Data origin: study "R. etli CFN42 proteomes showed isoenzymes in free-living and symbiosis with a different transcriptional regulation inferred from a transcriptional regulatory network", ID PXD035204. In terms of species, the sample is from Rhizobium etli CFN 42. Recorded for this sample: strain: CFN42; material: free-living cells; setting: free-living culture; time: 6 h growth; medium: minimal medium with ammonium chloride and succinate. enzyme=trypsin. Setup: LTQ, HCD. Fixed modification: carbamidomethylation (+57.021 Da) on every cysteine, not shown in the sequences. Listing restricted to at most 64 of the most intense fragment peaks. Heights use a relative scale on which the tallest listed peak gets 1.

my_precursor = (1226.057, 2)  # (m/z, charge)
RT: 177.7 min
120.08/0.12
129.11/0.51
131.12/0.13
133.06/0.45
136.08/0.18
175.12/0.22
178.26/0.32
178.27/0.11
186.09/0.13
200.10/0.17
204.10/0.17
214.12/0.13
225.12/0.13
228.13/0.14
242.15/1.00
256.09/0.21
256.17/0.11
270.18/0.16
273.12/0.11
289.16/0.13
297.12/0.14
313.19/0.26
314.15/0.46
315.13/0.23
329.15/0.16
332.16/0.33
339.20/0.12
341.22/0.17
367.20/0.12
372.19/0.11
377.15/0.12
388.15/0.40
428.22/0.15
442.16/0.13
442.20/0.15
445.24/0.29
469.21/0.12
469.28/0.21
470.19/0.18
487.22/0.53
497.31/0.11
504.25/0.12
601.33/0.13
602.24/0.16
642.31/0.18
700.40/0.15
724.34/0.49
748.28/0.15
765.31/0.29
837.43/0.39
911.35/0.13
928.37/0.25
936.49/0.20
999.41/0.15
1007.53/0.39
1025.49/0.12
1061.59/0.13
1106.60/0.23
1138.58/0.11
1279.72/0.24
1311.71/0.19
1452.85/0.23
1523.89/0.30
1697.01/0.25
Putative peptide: DSANVDYYATFDNFQVGVLQAN [very strong]
Cleavages seen: 12 of 21
Protein: Xylose ABC transporter, substrate-binding protein (chvE, Q2K5F5)
Position in protein: 120-141
Cleavage: one end was not made by the enzyme
Order not fixed by the main ion series: D1-N4, T10-Q15, G17-V18
Fragment annotation: F immonium (120.08), y1 (133.06), Y immonium (136.08), y2-H2O (186.09), y2 (204.10), b3-H2O (256.09), int VGV (256.17), int GVL (270.18), int SAN (273.12), int LQA (313.19), y3-H2O (314.15), y3-NH3 (315.13), int NVD (329.15), y3 (332.16), int VLQ (341.22), int SANV (372.19), int FDN (377.15), b4 (388.15), y4-NH3 (428.22), int DYY (442.16), y4 (445.24), b5-H2O (469.21), b5-NH3 (470.19), b5 (487.22), y6 (601.33), b6 (602.24), y7 (700.40), b7-NH3 (748.28), b7 (765.31), b8-NH3 (911.35), b8 (928.37), b9 (999.41)